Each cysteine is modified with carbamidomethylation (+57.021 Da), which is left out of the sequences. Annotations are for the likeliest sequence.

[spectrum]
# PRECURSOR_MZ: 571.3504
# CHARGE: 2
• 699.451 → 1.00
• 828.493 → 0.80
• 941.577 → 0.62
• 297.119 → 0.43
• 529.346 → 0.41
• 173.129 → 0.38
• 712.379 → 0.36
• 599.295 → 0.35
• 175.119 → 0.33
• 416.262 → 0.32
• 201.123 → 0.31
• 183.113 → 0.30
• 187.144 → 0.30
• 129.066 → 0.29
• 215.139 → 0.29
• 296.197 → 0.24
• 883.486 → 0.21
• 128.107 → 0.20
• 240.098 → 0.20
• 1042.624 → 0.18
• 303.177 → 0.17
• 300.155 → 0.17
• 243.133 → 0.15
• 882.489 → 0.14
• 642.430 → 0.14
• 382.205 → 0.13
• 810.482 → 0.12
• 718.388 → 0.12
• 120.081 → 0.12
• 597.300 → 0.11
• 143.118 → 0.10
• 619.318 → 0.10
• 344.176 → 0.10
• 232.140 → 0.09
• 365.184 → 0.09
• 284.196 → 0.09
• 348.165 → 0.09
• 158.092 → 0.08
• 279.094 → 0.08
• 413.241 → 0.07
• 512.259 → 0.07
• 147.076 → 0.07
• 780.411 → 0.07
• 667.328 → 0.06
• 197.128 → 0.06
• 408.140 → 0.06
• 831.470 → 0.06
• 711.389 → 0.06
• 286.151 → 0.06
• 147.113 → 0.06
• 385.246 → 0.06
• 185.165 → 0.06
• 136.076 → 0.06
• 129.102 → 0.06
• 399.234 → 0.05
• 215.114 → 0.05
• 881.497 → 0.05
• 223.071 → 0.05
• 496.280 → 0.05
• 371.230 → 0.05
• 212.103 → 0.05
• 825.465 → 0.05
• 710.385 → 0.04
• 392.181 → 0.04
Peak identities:
699.451: y7
828.493: y8
941.577: y9
529.346: y5
173.129: a2
175.119: y1
416.262: y4
201.123: b2
183.113: b2-H2O
187.144: int. TL-CO
129.066: int. AG
215.139: int. TL
296.197: b3-H2O
1042.624: y10
303.177: y3
300.155: int. LEG
243.133: int. LE
642.430: y6
810.482: y8-H2O
232.140: y2
284.196: int. GLI
158.092: y1-NH3
413.241: int. LEGL
197.128: int. TL-H2O
286.151: y3-NH3
399.234: y4-NH3
215.114: y2-NH3
Ranking:
1. VTLEGLILAGR (99%)
Molecular formula: C51H92N14O15 | Calculated mass: 1140.6867 Da | Explained intensity: 64% | Cleavages seen: 10 of 10 | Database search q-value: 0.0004

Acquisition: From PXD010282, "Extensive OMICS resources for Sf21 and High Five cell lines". The study's record names Spodoptera frugiperda and Trichoplusia ni. Conditions of this sample: strain: Sf21; material: cells; extract: tryptic peptides, high pH reversed-phase prefractionated; method: MaxQuant Andromeda peak list, HCD FTMS. Protein cleavage by trypsin. Peaks come from MaxQuant's processed lists, in which most multiply charged fragments are given as 1+.